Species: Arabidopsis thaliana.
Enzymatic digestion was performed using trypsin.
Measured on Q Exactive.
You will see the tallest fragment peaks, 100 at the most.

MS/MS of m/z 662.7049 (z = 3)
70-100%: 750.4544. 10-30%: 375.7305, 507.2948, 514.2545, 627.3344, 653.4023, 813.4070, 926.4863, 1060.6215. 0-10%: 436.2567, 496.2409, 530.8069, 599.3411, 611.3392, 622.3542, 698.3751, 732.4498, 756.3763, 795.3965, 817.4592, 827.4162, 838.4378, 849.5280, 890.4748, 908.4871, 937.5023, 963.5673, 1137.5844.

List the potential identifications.
VAEPLTSDLPNVPPQLAPK
Confidence: almost certain

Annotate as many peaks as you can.
375.73 [y7++], 436.26 [PPQL internal], 507.29 [PPQLA internal], 514.25 [PLTSD internal], 611.34 [b6], 627.33 [PLTSDL internal], 653.40 [y6], 698.38 [b7], 750.45 [y7], 795.40 [b8-H2O], 813.41 [b8], 849.53 [y8], 926.49 [b9], 963.57 [y9], 1060.62 [y10], 1137.58 [b11]

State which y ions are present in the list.
y6, y7, y8, y9 and y10.

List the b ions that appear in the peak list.
b6, b7, b8, b9 and b11.

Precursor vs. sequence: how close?
The computed m/z is 662.7017; the error is therefore +4.8 ppm.

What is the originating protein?
Probable mitochondrial-processing peptidase subunit alpha-1, mitochondrial (MPPalpha1, Q9ZU25), residues 273 to 291 (not unique: other genes encoding it, 2).